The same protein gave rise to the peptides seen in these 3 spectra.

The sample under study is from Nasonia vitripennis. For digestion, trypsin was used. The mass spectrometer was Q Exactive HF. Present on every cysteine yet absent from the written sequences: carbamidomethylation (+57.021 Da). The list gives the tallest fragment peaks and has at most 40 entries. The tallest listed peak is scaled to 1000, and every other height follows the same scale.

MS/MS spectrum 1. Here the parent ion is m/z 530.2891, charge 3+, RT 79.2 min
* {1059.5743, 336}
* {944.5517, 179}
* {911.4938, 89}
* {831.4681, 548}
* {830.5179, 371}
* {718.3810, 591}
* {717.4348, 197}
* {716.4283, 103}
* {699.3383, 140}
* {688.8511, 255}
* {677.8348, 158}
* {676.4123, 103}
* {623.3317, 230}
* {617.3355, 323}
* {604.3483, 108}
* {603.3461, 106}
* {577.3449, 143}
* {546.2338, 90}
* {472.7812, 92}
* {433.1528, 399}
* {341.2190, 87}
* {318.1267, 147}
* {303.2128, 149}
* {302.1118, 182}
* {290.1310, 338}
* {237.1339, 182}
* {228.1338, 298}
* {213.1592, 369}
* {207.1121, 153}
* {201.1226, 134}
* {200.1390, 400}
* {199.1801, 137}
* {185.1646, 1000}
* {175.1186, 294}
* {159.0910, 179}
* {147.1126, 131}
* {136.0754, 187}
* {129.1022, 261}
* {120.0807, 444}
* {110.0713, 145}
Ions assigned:
159.0910: imm W
175.1186: y1
185.1646: a2
213.1592: b2
290.1310: int MW-CO
302.1118: int WD
303.2128: y2
318.1267: int MW
433.1528: int MWD
472.7812: y8 2+
546.2338: int MWDI
617.3355: y5
623.3317: y10 2+
688.8511: y11 2+
718.3810: y6
831.4681: y7
944.5517: y8
1059.5743: y9
Peptide: LVMWDILTGQEKR
Conf.: 0.99

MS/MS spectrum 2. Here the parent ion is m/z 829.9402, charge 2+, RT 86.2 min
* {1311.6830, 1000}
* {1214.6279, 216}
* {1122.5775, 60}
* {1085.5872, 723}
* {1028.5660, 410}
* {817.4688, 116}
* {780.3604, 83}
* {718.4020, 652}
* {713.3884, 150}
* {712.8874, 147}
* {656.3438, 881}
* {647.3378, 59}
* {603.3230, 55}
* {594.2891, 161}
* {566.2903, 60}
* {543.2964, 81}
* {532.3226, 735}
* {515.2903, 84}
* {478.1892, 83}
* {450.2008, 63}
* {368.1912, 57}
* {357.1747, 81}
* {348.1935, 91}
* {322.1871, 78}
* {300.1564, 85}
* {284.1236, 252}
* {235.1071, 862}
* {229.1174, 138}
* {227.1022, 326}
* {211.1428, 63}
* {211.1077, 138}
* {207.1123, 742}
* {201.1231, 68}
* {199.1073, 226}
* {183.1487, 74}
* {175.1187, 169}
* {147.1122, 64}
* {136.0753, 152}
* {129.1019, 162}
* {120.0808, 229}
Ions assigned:
120.0808: imm F
175.1187: y1
183.1487: int LP-CO
199.1073: int PE-CO
207.1123: a2
211.1428: int LP
227.1022: int PE
235.1071: b2
284.1236: int PEG
322.1871: y2
348.1935: b3
368.1912: int GPNV
532.3226: y4
543.2964: y9 2+
594.2891: int PEGPNV
647.3378: y11-H2O 2+
656.3438: y11 2+
712.8874: y12 2+
713.3884: y12 2+ isotope
718.4020: y5
817.4688: y6
1028.5660: y8
1085.5872: y9
1214.6279: y10
1311.6830: y11
Peptide: SFLPEGPNVWPIFR
Conf.: 0.99

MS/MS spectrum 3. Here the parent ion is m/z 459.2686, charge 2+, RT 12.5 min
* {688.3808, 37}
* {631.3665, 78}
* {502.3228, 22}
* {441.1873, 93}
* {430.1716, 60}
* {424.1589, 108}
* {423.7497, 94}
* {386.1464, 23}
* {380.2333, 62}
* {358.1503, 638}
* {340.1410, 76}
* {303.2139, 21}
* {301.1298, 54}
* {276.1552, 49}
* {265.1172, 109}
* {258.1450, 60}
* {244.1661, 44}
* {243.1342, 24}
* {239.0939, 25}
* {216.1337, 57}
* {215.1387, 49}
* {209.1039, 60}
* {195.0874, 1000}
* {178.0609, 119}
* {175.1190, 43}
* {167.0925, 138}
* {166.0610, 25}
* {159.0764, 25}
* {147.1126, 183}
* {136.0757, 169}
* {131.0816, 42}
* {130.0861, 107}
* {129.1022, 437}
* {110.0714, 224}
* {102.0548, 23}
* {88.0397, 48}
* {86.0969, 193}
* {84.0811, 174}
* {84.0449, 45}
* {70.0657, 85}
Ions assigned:
84.0449: imm E-H2O
84.0811: imm K-NH3
86.0969: imm L/I
102.0548: imm E
129.1022: y1-H2O
130.0861: y1-NH3
131.0816: a2
147.1126: y1
159.0764: b2
258.1450: y2-H2O
276.1552: y2
380.2333: y6 2+
423.7497: y7 2+
502.3228: y4
631.3665: y5
Peptide: ASKELIEK
Conf.: 0.99

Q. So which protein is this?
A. Eukaryotic translation initiation factor 3 subunit B (A0A7M7GFP2).

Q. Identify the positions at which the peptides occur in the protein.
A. LVMWDILTGQEKR (278-290), SFLPEGPNVWPIFR (291-304), ASKELIEK (635-642).

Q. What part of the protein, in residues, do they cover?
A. Together they cover 35 out of 704 residues (5%).